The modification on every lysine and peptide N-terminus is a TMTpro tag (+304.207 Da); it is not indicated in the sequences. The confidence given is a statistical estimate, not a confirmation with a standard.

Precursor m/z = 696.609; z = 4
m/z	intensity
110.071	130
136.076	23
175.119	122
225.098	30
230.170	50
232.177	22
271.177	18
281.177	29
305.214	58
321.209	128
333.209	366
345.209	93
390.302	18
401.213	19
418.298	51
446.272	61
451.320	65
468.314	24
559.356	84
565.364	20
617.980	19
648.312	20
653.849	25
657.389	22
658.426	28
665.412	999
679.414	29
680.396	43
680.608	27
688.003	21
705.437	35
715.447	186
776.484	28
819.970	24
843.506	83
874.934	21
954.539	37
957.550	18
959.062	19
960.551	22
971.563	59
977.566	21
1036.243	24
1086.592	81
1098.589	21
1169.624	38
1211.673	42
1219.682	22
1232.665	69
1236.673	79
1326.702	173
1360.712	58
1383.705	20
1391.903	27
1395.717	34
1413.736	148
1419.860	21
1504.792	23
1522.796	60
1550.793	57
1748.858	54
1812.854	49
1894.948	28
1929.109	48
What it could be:
1. TRPEFYLN[Deamidated]SHM[Oxidation]DQQGVISAIR: 0.95
Share of listed intensity explained: 41% | Cleavages seen: 13 of 20 | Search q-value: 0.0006 | Organism: Mus musculus | Measured neutral mass: 2782.407 Da | Stretches of unproven order: T1-Y6, S18-I20
Interpreted peaks:
* 715.447 = y7
* 1326.702 = b8
* 1413.736 = b9
* 110.071 = immonium H
* 321.209 = b3-H2O^2
* 175.119 = y1
* 559.356 = y5
* 843.506 = y8
* 1086.592 = y10
* 446.272 = y4
* 1522.796 = a10
* 971.563 = y9
* 305.214 = intact tag
* 1550.793 = b10
* 1748.858 = b12-CH4SO
* 1812.854 = b12
* 1211.673 = b7
* 1169.624 = y11-CH4SO
* 954.539 = y9-NH3
* 1395.717 = b9-H2O
* 658.426 = y6
* 680.608 = p-CH4SO^4
* 136.076 = immonium Y
* 1098.589 = b6
* 271.177 = y2-NH3

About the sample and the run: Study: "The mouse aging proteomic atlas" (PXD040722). Species: Mus musculus. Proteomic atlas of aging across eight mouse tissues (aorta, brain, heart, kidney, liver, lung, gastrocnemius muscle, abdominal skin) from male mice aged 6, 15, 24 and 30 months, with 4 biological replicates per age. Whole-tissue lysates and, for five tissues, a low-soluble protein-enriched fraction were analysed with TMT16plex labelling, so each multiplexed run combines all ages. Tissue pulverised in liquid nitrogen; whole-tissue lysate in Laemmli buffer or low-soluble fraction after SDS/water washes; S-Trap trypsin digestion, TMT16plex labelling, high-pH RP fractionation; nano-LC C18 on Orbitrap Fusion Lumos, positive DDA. Recorded for this sample: strain: C57BL/6J; genotype: wild type; mixed in run: ages 6, 15, 24 and 30 months. Proteins were cut into peptides with trypsin. Run on Orbitrap Fusion Lumos.